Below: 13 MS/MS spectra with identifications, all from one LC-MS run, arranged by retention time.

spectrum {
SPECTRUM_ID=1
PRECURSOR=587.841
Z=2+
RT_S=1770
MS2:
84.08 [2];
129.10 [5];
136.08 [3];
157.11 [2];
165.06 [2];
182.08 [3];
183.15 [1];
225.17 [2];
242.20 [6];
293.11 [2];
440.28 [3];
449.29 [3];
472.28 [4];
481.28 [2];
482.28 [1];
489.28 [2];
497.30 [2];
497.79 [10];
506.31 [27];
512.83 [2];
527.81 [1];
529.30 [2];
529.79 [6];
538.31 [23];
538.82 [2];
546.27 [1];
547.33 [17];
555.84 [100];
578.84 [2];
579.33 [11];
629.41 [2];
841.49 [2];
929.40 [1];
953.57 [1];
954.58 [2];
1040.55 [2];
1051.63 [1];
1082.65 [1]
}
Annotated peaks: 629.41 = y5, 546.27 = b4, 472.28 = b7 2+, 529.30 = b8 2+, 841.49 = y7-CH4SO, 482.28 = b4-CH4SO, 1040.55 = b8-NH3, 242.20 = a2, 555.84 = prec-CH4SO 2+, 578.84 = prec-H2O 2+, 579.33 = prec-NH3 2+, 84.08 = imm K-NH3
Proposed peptide: RIM(+15.99)EKIRNV
Chance of being right: 90%

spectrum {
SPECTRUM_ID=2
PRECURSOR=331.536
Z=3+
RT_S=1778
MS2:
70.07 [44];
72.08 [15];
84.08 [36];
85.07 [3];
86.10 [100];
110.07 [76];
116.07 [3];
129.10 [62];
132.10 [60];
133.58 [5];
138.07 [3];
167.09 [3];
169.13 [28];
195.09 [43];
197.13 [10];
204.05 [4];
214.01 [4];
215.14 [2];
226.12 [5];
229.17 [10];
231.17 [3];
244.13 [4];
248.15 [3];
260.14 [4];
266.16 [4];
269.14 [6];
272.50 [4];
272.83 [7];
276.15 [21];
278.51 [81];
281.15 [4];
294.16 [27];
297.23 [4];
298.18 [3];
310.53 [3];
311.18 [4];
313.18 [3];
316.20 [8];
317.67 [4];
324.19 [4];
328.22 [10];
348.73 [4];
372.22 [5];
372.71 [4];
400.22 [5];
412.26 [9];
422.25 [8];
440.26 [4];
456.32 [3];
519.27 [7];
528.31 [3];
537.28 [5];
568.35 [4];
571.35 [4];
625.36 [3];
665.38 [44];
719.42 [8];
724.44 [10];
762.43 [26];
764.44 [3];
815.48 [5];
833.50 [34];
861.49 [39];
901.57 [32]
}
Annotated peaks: 132.10 = y1, 231.17 = y2, 328.22 = y3, 456.32 = y4, 571.35 = y5, 195.09 = b2, 294.16 = b3, 422.25 = b4, 537.28 = b5, 269.14 = b5 2+, 665.38 = b6, 762.43 = b7, 861.49 = b8, 276.15 = b3-H2O, 519.27 = b5-H2O, 260.14 = b5-H2O 2+, 324.19 = b6-H2O 2+, 372.71 = b7-H2O 2+, 167.09 = a2, 266.16 = a3, 833.50 = a8, 169.13 = int. PV-CO, 197.13 = int. PV, 244.13 = int. KD, 372.22 = int. KDK, 400.22 = int. GVKD, 70.07 = imm P, 72.08 = imm V, 84.08 = imm K-NH3, 86.10 = imm L/I, 110.07 = imm H
Proposed peptide: HGVKDKPVL
Chance of being right: 99%

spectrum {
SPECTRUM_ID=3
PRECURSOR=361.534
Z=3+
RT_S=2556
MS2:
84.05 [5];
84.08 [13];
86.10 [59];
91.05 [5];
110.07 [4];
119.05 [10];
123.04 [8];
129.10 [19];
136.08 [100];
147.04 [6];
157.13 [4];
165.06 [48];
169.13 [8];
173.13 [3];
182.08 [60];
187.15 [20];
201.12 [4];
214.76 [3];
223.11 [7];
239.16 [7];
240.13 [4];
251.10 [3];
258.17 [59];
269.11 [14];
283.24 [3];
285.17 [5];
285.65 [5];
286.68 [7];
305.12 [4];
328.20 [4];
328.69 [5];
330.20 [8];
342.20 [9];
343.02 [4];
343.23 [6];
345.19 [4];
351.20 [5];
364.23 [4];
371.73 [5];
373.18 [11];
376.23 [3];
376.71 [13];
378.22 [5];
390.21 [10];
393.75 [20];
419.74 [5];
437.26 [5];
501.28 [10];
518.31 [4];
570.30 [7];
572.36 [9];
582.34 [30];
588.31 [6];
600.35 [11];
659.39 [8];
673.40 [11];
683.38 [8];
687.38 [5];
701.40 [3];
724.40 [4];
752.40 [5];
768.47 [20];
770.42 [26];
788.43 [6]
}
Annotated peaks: 182.08 = y1, 269.11 = y2, 373.18 = b3, 501.28 = b4, 600.35 = b5, 701.40 = b6, 351.20 = b6 2+, 251.10 = y2-H2O, 582.34 = b5-H2O, 683.38 = b6-H2O, 342.20 = b6-H2O 2+, 345.19 = a3, 572.36 = a5, 673.40 = a6, 173.13 = int. VT-CO, 201.12 = int. VT, 84.05 = imm E-H2O, 84.08 = imm K-NH3, 86.10 = imm L/I, 136.08 = imm Y
Proposed peptide: RSEKVTISY
Chance of being right: 95%

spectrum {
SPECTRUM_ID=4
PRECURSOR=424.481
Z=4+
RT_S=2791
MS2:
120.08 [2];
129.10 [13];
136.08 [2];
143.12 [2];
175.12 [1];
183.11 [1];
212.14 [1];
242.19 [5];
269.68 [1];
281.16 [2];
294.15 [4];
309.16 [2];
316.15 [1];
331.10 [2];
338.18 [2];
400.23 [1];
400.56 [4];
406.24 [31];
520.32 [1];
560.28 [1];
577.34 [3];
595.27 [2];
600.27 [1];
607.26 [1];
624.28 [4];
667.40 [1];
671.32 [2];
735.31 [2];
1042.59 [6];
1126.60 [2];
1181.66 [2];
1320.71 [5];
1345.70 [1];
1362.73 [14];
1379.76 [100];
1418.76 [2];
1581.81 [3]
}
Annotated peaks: 338.18 = y2, 1126.60 = y8, 1379.76 = y10, 1581.81 = y12, 316.15 = b3, 1362.73 = y10-NH3, 183.11 = b2-H2O, 667.40 = int. PRKRE, 120.08 = imm F, 136.08 = imm Y
Proposed peptide: LSDPRKREIFDRY
Chance of being right: 90%

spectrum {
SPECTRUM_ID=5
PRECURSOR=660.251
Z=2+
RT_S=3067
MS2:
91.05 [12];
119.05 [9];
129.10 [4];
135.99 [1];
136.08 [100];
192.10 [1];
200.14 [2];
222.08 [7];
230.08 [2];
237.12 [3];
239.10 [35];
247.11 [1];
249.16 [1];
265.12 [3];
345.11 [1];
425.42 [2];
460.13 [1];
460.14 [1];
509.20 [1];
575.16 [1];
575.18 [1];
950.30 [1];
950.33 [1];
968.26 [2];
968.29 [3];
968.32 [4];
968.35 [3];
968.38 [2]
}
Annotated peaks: 239.10 = y2, 265.12 = b2, 509.20 = b4, 968.32 = b8, 247.11 = b2-H2O, 950.30 = b8-H2O, 237.12 = a2, 230.08 = int. DN, 345.11 = int. DND, 136.08 = imm Y
Proposed peptide: YTEDNDDDLYG
Chance of being right: 90%

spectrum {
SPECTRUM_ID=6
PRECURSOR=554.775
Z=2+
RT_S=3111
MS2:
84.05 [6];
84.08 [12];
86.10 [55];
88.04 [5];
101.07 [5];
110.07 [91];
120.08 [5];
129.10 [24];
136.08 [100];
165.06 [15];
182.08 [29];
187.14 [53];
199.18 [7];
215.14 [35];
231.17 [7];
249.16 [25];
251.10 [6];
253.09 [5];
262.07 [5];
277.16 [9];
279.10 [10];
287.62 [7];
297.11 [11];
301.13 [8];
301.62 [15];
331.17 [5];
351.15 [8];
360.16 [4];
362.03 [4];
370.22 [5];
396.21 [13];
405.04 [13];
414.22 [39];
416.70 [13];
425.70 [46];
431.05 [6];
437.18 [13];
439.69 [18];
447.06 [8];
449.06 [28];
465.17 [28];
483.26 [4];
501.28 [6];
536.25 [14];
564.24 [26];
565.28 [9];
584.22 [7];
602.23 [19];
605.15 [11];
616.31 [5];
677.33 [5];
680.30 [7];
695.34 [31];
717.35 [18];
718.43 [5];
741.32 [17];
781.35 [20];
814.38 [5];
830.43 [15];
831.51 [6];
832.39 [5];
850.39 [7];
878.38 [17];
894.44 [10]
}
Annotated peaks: 231.17 = y2, 483.26 = y4, 695.34 = y6, 832.39 = y7, 416.70 = y7 2+, 277.16 = b2, 414.22 = b3, 741.32 = b6, 878.38 = b7, 439.69 = b7 2+, 677.33 = y6-H2O, 814.38 = y7-H2O, 396.21 = b3-H2O, 249.16 = a2, 850.39 = a7, 253.09 = int. DH, 301.13 = int. YH, 465.17 = int. HPDD, 564.24 = int. PDDHV, 86.10 = imm L/I, 88.04 = imm D, 110.07 = imm H, 136.08 = imm Y
Proposed peptide: LYHPDDHVL
Chance of being right: 99%

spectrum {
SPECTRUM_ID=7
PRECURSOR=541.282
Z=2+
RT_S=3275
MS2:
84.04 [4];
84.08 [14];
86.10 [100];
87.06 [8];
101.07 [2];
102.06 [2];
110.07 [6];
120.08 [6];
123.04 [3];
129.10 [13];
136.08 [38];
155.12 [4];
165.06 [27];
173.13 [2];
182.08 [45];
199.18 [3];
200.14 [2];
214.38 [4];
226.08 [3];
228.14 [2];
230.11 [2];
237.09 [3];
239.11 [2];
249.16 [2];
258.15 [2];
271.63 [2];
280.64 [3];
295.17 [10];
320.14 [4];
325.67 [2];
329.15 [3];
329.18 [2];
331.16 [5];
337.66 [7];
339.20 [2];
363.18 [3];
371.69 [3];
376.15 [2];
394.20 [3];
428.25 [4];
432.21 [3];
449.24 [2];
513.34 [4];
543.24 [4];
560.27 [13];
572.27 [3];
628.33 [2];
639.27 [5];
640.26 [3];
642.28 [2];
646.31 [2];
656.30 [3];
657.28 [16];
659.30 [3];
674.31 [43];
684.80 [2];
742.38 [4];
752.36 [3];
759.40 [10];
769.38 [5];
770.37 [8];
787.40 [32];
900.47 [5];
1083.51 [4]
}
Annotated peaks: 182.08 = y1, 295.17 = y2, 331.16 = b3, 432.21 = b4, 560.27 = b5, 280.64 = b5 2+, 674.31 = b6, 337.66 = b6 2+, 787.40 = b7, 394.20 = b7 2+, 900.47 = b8, 543.24 = b5-NH3, 271.63 = b5-H2O 2+, 656.30 = b6-H2O, 657.28 = b6-NH3, 329.15 = b6-NH3 2+, 769.38 = b7-H2O, 770.37 = b7-NH3, 759.40 = a7, 200.14 = int. NL-CO, 228.14 = int. NL, 230.11 = int. TQ, 84.04 = imm Q-NH3, 84.08 = imm K-NH3, 86.10 = imm L/I, 87.06 = imm N, 101.07 = imm Q, 136.08 = imm Y
Proposed peptide: KSDTQNLLY
Chance of being right: 99%

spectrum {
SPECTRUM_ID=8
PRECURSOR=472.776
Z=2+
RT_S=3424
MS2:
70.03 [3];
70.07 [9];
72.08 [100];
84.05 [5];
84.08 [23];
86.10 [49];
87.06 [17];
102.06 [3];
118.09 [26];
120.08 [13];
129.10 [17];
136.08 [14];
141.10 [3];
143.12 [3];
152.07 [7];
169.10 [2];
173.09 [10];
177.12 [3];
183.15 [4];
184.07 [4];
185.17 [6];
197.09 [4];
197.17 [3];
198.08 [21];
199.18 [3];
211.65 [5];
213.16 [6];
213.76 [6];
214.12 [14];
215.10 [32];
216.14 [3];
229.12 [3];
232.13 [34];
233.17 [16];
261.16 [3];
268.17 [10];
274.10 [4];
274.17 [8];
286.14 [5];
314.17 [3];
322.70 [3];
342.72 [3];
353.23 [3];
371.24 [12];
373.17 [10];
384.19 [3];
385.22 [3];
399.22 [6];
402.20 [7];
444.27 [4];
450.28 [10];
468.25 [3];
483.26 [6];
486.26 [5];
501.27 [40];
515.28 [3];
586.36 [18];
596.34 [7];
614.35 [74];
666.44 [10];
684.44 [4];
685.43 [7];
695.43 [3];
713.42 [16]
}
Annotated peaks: 118.09 = y1, 232.13 = y2, 216.14 = b2, 402.20 = b4, 501.27 = b5, 614.35 = b6, 713.42 = b7, 214.12 = y2-H2O, 215.10 = y2-NH3, 314.17 = y3-NH3, 384.19 = b4-H2O, 483.26 = b5-H2O, 596.34 = b6-H2O, 586.36 = a6, 685.43 = a7, 185.17 = int. VL-CO, 213.16 = int. VL, 229.12 = int. EV, 274.10 = int. SGE, 286.14 = int. GEV, 373.17 = int. SGEV, 399.22 = int. GEVL, 72.08 = imm V, 84.05 = imm E-H2O, 84.08 = imm K-NH3, 86.10 = imm L/I, 87.06 = imm N, 102.06 = imm E
Proposed peptide: KSGEVLVNV
Chance of being right: 99%

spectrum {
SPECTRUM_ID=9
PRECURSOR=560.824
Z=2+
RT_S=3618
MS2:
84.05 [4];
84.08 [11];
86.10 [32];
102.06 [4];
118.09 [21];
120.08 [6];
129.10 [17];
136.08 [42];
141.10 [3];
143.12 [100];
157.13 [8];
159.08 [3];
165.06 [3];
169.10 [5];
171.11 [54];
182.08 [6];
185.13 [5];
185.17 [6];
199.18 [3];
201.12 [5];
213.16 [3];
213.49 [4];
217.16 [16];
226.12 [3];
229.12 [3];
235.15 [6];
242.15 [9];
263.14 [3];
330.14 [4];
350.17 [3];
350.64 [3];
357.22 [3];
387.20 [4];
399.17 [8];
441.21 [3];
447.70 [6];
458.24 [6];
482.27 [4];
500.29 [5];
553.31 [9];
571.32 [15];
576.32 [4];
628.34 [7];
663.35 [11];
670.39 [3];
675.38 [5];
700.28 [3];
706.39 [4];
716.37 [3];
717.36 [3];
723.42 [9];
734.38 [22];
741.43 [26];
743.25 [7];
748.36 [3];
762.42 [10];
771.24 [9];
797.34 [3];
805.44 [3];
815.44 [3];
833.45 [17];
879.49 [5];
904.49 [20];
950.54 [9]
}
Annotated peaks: 118.09 = y1, 217.16 = y2, 879.49 = y8, 950.54 = y9, 171.11 = b2, 242.15 = b3, 628.34 = b7, 741.43 = b8, 904.49 = b9, 723.42 = b8-H2O, 143.12 = a2, 159.08 = int. AS, 235.15 = int. YV-CO, 263.14 = int. YV, 330.14 = int. ASGN, 387.20 = int. SGNK, 84.08 = imm K-NH3, 86.10 = imm L/I, 136.08 = imm Y
Proposed peptide: AVASGNKLYVV
Chance of being right: 99%

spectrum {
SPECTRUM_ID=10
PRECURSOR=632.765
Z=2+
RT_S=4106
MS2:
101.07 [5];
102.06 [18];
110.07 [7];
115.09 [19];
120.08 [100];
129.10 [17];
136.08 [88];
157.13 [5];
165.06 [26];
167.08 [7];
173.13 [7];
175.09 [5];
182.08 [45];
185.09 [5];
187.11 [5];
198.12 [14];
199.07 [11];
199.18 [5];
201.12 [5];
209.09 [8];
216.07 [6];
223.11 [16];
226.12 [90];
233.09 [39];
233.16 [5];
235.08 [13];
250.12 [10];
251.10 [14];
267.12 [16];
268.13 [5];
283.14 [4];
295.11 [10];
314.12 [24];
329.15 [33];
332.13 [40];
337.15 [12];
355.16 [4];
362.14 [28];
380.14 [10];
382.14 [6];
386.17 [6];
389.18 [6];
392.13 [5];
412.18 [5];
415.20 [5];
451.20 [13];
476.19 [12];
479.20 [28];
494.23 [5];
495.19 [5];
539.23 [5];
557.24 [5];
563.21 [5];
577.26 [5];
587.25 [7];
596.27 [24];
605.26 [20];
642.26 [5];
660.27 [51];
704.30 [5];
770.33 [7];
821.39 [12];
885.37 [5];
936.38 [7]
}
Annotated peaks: 182.08 = y1, 329.15 = y2, 476.19 = y3, 563.21 = y4, 660.27 = y5, 885.37 = y7, 251.10 = b2, 380.14 = b3, 605.26 = b5, 936.38 = b8, 412.18 = y3-CH4SO, 596.27 = y5-CH4SO, 642.26 = y5-H2O, 770.33 = y6-H2O, 821.39 = y7-CH4SO, 233.09 = b2-H2O, 362.14 = b3-H2O, 587.25 = b5-H2O, 223.11 = a2, 167.08 = int. PS-H2O, 185.09 = int. PS, 198.12 = int. PQ-CO, 226.12 = int. PQ, 235.08 = int. SM(+15.99), 267.12 = int. M(+15.99)F-CO, 295.11 = int. M(+15.99)F, 314.12 = int. PSM(+15.99)-H2O, 332.13 = int. PSM(+15.99), 337.15 = int. EPQ-H2O, 355.16 = int. EPQ, 382.14 = int. SM(+15.99)F, 479.20 = int. PSM(+15.99)F, 704.30 = int. PQPSM(+15.99)F, 101.07 = imm Q, 102.06 = imm E, 120.08 = imm F, 136.08 = imm Y
Proposed peptide: YSEPQPSM(+15.99)FY
Chance of being right: 99%

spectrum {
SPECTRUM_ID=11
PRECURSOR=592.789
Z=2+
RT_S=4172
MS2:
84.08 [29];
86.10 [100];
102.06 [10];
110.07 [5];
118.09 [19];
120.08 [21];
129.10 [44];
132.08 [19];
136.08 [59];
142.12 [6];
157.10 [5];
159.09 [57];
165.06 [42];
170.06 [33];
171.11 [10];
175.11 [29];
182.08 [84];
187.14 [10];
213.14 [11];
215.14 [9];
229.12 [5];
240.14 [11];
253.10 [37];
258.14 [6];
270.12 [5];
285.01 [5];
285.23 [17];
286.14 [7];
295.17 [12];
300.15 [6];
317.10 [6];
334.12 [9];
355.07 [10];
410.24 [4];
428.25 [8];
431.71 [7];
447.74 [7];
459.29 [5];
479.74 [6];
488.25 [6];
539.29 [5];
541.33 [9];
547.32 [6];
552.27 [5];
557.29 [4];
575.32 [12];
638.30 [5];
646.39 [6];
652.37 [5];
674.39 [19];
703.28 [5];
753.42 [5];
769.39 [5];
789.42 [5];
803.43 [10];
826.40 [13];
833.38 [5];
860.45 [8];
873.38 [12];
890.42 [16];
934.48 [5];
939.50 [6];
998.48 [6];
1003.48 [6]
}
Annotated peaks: 182.08 = y1, 295.17 = y2, 998.48 = y8, 334.12 = b2, 833.38 = b6, 890.42 = b7, 1003.48 = b8, 270.12 = b2-CH4SO, 703.28 = b5-NH3, 769.39 = b6-CH4SO, 873.38 = b7-NH3, 939.50 = b8-CH4SO, 300.15 = int. ELG, 428.25 = int. KELG, 84.08 = imm K-NH3, 86.10 = imm L/I, 102.06 = imm E, 136.08 = imm Y, 159.09 = imm W
Proposed peptide: WM(+15.99)EKELGLY
Chance of being right: 99%

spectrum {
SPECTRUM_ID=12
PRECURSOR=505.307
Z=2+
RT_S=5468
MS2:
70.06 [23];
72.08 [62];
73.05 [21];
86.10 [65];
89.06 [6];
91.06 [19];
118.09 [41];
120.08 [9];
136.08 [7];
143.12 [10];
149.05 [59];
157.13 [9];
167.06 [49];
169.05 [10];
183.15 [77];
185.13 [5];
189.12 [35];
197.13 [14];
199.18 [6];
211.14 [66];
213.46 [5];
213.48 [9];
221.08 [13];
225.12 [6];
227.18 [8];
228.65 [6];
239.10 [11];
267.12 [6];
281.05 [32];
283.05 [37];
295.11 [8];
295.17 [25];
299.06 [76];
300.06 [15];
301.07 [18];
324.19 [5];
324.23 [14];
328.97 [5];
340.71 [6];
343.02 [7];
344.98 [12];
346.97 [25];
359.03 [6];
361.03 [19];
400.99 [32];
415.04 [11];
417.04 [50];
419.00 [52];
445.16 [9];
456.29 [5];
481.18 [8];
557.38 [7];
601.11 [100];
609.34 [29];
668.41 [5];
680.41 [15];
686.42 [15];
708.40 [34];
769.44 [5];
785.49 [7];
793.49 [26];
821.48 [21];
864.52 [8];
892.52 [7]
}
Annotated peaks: 118.09 = y1, 189.12 = y2, 557.38 = y5, 686.42 = y6, 785.49 = y7, 225.12 = b2, 324.19 = b3, 609.34 = b5, 708.40 = b6, 821.48 = b7, 892.52 = b8, 668.41 = y6-H2O, 197.13 = a2, 680.41 = a6, 793.49 = a7, 72.08 = imm V, 86.10 = imm L/I
Proposed peptide: (-17.03)-QIVERVIAV
Chance of being right: 99%

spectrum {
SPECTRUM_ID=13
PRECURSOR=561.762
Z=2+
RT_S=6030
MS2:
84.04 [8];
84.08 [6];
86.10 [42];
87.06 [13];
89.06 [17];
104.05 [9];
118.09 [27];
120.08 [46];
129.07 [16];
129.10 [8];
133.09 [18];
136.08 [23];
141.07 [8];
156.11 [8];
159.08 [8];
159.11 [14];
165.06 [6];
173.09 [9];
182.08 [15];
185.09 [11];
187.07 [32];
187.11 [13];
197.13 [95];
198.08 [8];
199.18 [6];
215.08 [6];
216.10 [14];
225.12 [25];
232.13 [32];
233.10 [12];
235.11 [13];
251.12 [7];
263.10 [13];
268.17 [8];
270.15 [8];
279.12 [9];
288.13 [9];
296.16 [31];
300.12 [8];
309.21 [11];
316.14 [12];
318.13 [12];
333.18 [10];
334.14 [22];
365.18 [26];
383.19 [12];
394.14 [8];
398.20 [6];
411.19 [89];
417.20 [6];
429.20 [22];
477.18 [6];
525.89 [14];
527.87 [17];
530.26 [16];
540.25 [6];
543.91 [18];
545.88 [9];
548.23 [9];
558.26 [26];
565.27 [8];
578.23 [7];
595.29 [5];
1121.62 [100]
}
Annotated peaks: 118.09 = y1, 232.13 = y2, 333.18 = y3, 565.27 = y5, 225.12 = b2, 296.16 = b3, 411.19 = b4, 558.26 = b5, 417.20 = y4-NH3, 540.25 = b5-H2O, 84.04 = a1, 197.13 = a2, 268.17 = a3, 383.19 = a4, 530.26 = a5, 159.08 = int. AD-CO, 187.07 = int. AD, 215.08 = int. MT-H2O, 216.10 = int. TN, 233.10 = int. MT, 235.11 = int. DF-CO, 251.12 = int. FM-CO, 263.10 = int. DF, 279.12 = int. FM, 334.14 = int. ADF, 394.14 = int. DFM, 86.10 = imm L/I, 87.06 = imm N, 104.05 = imm M, 120.08 = imm F
Proposed peptide: (-17.03)-QIADFMTTNV
Chance of being right: 99%

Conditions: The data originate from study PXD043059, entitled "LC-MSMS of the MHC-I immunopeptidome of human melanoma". The biological material was derived from Homo sapiens. Tissue or cell lysis in CHAPS buffer, MHC I immunoprecipitation with W6/32 antibody beads, acid elution, C18 stage-tip peptide isolation; nanoLC-MS/MS on Orbitrap (Q Exactive HF / HF-X), positive mode, data-dependent acquisition. Conditions of this sample: extract: MHC class I immunoprecipitated peptides. Protease treatment was omitted before the peptides were measured.